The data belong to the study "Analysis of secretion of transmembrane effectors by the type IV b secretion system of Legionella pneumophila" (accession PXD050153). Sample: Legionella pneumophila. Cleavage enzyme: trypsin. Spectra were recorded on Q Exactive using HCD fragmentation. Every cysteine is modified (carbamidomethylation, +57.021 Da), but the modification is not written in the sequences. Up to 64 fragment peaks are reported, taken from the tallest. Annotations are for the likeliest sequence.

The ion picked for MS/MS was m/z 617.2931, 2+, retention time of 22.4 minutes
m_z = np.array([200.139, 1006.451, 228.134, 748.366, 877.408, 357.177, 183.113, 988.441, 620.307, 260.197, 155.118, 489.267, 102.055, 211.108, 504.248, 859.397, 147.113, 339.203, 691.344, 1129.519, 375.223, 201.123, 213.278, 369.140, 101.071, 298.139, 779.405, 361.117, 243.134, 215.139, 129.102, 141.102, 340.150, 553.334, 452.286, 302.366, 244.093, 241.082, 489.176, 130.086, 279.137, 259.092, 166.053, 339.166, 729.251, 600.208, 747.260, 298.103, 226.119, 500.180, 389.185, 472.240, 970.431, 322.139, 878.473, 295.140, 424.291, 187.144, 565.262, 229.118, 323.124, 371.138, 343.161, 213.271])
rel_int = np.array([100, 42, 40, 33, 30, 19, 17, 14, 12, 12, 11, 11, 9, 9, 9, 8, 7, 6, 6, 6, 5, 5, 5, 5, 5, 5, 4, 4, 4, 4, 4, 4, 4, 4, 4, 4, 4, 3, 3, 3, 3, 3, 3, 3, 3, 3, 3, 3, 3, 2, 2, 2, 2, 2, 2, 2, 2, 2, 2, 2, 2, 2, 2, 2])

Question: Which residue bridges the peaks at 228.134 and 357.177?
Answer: Difference 129.043, in line with glutamate (E) (residue mass 129.043).

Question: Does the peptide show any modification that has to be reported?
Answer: The answer is no.

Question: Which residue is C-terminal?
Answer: K, that is, lysine.

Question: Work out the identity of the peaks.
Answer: 147.113 is y1 +K; 260.197 is y2 +L; 375.223 is y3 +D; 489.267 is y4 +N; 620.307 is y5 +M; 691.344 is y6 +A; 748.366 is y7 +G; 877.408 is y8 +E; 1006.451 is y9 +E; 228.134 is b2 +NL; 357.177 is b3 +E; 129.102 is y1-H2O; 130.086 is y1-NH3; 472.240 is y4-NH3; 859.397 is y8-H2O; 988.441 is y9-H2O; 211.108 is b2-NH3; 339.166 is b3-H2O; 340.150 is b3-NH3; 200.139 is a2; 201.123 is internal-DL-CO; 215.139 is internal-LE-CO; 229.118 is internal-DL; 241.082 is internal-EE-H2O; 243.134 is internal-LE; 259.092 is internal-EE; 343.161 is internal-NDL; 361.117 is internal-MND; 102.055 is E immonium

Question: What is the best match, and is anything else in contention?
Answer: {"NLEEGAMNDLK": "secure"}

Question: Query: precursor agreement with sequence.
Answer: The expected m/z is 617.2926, making the error +0.8 ppm.

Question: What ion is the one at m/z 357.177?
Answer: Ion: b3. m/z: 357.177. Corresponds to the first 3 residues (NLE), charge 1+.

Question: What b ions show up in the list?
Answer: b2 and b3.

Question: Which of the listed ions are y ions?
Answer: y1, y2, y3, y4, y5, y6, y7, y8 and y9.